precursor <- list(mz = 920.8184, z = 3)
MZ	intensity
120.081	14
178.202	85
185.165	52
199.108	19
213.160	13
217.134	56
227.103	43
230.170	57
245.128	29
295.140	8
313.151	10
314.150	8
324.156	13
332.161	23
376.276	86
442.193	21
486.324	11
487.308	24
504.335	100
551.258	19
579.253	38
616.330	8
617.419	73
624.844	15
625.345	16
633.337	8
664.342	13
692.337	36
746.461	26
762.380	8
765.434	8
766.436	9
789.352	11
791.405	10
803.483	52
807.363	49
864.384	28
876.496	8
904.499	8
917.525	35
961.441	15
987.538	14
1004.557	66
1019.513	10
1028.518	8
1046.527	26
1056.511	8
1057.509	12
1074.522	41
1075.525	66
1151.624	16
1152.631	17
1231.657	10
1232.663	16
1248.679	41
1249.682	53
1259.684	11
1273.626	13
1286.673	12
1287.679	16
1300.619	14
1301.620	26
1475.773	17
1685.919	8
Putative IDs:
#1 VIPSQEHLDGPLPEPFSNGEIQK[+229.1629] (almost certain)
Modifications: a TMT 6/10/11-plex tag on K23
Monoisotopic mass: 2759.4333 Da
Share of listed intensity explained: 68%
Bond coverage: 13 of 22
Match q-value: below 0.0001
From protein: Na(+)/H(+) exchange regulatory cofactor NHE-RF1 (Nherf1, P70441)
Position in protein: 239-261
Observed mass: 2759.433 Da
Residues the ladder does not order: V1-I2, P3-H7, L8-D9, G10-L12, P13-E14
Interpreted peaks: 504.335 [y2], 376.276 [y1], 617.419 [y3], 1004.557 [y7], 230.170 [cleaved tag], 217.134 [internal PF-CO], 1249.682 [y9 isotope], 803.483 [y5], 185.165 [a2], 227.103 [internal PE], 1248.679 [y9], 579.253 [internal PSQEH], 692.337 [internal PSQEHL], 917.525 [y6], 245.128 [internal PF], 746.461 [y4], 487.308 [y2-NH3], 332.161 [internal PFS], 442.193 [internal PSQE], 199.108 [internal PE-CO], 1152.631 [y8 isotope], 1287.679 [b12 isotope], 1151.624 [y8], 625.345 [y9^2+ isotope], 624.844 [y9^2+], 987.538 [y7-NH3], 120.081 [Imm-F], 324.156 [internal PEP], 213.160 [b2], 1286.673 [b12], 486.324 [y2-H2O], 1019.513 [b9], 1231.657 [y9-NH3], 791.405 [b7], 313.151 [internal PSQ], 616.330 [y9-NH3^2+], 295.140 [internal PSQ-H2O], 314.150 [internal PFS-H2O]

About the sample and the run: The sample was obtained from Mus musculus. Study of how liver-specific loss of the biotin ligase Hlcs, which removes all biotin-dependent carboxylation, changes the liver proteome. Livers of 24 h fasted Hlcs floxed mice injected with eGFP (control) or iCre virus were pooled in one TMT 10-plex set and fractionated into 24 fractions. Cleaved with trypsin. Acquisition details: instrument Orbitrap Fusion Lumos, fragmentation HCD.